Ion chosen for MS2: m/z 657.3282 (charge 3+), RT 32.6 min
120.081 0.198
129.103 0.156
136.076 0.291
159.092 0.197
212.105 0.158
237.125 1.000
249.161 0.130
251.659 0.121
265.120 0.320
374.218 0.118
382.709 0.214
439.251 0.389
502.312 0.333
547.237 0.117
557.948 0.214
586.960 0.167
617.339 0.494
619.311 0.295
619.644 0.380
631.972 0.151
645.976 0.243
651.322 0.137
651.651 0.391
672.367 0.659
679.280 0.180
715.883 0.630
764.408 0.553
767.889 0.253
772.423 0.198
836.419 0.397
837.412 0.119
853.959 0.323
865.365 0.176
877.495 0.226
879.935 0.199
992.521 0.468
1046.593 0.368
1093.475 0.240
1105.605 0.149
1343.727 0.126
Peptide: NPSHNEWLDLFDKQAR
Confidence: 99%
Mods: none
Calculated monoisotopic mass: 1968.9442 Da
Precursor mass error: +9.4 ppm
Bonds covered: 12 of 15
Protein match: DUF262 domain-containing protein (SAMN02745219_00395, A0A1M6BD35)
Residues: 475-490
Order taken from the database: N5-E6, Q14-R16
Peak labels:
ion	m/z
y3	374.218
y4	502.312
y4 2+	251.659
y5	617.339
y6	764.408
y6 2+	382.709
y7	877.495
y7 2+	439.251
y8	992.521
y9	1105.605
y12 2+	767.889
y13 2+	836.419
y13 3+	557.948
y14 2+	879.935
y14 3+	586.960
y15 3+	619.311
b2	212.105
b6	679.280
b7	865.365
b9	1093.475
b9 2+	547.237
precursor-H2O 3+	651.322
precursor-NH3 3+	651.651
imm F	120.081
imm W	159.092
y15 3+ iso1	619.644

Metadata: organism=Desulfofundulus sp. TPOSR. Sample details: strain: TPOSR (DSM 110707); genome: GCF_011393055.1; material: cells; treatment: lactate (20 mM) as electron donor; time: mid-exponential phase. Enzyme: trypsin. The measurements used Orbitrap Exploris 480 as the mass spectrometer and HCD for fragmentation.